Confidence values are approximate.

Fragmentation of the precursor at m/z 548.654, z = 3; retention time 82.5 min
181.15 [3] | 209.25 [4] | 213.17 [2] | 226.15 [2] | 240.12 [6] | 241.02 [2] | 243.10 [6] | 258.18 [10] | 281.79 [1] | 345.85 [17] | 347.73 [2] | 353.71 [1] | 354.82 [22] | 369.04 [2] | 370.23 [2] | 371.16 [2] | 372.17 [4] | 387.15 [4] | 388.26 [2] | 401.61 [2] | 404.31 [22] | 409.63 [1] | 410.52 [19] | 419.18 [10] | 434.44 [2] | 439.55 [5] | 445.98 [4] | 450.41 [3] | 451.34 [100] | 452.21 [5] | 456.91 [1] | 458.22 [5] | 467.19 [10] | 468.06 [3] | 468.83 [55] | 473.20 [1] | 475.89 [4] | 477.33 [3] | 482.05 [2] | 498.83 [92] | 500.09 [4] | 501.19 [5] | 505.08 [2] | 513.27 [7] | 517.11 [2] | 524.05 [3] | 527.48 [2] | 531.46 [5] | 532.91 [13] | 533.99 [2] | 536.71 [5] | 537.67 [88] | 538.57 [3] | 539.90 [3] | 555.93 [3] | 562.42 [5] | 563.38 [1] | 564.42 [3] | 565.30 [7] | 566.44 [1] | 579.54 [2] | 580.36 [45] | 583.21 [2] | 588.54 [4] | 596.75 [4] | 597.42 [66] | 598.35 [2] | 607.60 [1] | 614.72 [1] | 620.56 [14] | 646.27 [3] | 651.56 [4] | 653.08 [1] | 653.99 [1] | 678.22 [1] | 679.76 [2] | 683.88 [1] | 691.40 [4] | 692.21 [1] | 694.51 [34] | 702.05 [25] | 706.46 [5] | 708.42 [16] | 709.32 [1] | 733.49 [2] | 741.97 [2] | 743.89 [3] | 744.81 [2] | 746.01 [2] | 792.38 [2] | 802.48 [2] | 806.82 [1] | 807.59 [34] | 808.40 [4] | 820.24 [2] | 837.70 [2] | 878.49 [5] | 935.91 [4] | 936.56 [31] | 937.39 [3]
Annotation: 451.34 [y1 +K[+304.2071]], 580.36 [y2 +E], 708.42 [y3 +Q], 354.82 [y3 2+], 419.18 [y4 2+ +E], 475.89 [y5 2+ +L], 565.30 [b2 +[+304.2071]-FI], 694.51 [b3 +E], 807.59 [b4 +L], 404.31 [b4 2+], 936.56 [b5 +E], 468.83 [b5 2+], 532.91 [b6 2+ +Q], 691.40 [y3-NH3], 410.52 [y4-H2O 2+], 467.19 [y5-NH3 2+ or y5-H2O 2+], 566.44 [b2 iso1], 692.21 [y3-NH3 iso1], 709.32 [y3 iso1], 808.40 [b4 iso1], 937.39 [b5 iso1]
Possible peptides: {"[+304.2071]-FIELEQEK[+304.2071]": 0.99}
Modified residues: a TMTpro tag on the N-terminus and a TMTpro tag on K8
Chemical formula: C63[13C]14H124N12[15N]4O22
Theoretical neutral mass: 1642.9427 Da
Share of listed intensity explained: 46%
Bond coverage: 6 of 7
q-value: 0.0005
Source protein: A-kinase anchor protein 9 (AKAP9, Q99996)
Location: 2037-2044
Stretches of unproven order: F1-I2

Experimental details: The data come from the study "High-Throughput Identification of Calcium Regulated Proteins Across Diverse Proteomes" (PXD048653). In terms of species, the sample is from Homo sapiens. The sample: strain: HEK293T; material: cell lysate, soluble fraction after heating; treatment: thermal gradient 42-62 °C (PISA); fraction: 3. The peptides come from proteins digested with trypsin. These are CID spectra acquired on Orbitrap Eclipse. Fragment tolerance: 0.5 m/z.